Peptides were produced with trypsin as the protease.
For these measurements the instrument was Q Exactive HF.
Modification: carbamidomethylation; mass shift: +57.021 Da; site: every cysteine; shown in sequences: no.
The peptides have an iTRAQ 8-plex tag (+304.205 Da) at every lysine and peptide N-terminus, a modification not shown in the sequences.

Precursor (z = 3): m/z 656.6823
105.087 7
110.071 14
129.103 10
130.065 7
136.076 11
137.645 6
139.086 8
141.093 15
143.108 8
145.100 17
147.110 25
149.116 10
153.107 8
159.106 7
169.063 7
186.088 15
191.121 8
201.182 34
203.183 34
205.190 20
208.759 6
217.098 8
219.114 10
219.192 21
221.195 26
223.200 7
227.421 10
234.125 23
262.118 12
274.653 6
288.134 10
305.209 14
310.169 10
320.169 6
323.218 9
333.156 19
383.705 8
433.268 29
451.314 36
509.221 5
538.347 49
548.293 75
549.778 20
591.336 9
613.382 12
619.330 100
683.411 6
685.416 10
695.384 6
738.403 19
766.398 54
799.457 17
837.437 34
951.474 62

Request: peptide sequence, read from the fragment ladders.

Given a precursor m/z of 656.6823 and a charge of 3+, the neutral mass equals 1967.025 Da.

Starting from water plus a proton (19.018), the y series reads from the C-terminus:
y1 451.314: +432.296 = K(+304.21)
y2 538.347: +87.033 = S
y3 685.416: +147.069 = F
y4 799.457: +114.041 = N
From the last y ion to the intact peptide (MH+): 1168.58 = residues not identified by this step

Here is the b series, read from the N-terminus and starting from a proton (1.007):
b1 433.268: +432.261 = Q with the terminal +304.21
b2 548.293: +115.025 = D
b3 619.330: +71.037 = A
b4 766.398: +147.068 = F
b5 837.437: +71.039 = A
b6 951.474: +114.037 = N

Across the two ladders, b 951.474 to the complement of y 799.457: 218.11 = a gap, perhaps A + F

These singly charged ions give only part of the sequence: QDAFAN[218.11 Da]NFSK.

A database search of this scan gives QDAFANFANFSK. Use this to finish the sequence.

FA accounts for the 218.11 gap (calc. 218.106).
Its calculated mass is 1967.036 Da, and the precursor gives 1967.025.

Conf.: high, 99%
Ions assigned: 619.33 = b3, 548.29 = b2, 951.47 = b6, 766.40 = b4, 538.35 = y2, 451.31 = y1, 837.44 = b5, 433.27 = b1, 738.40 = a4, 333.16 = FAN internal, 799.46 = y4, 186.09 = AN internal, 305.21 = tag ion, 262.12 = NF internal, 685.42 = y3, 591.34 = a3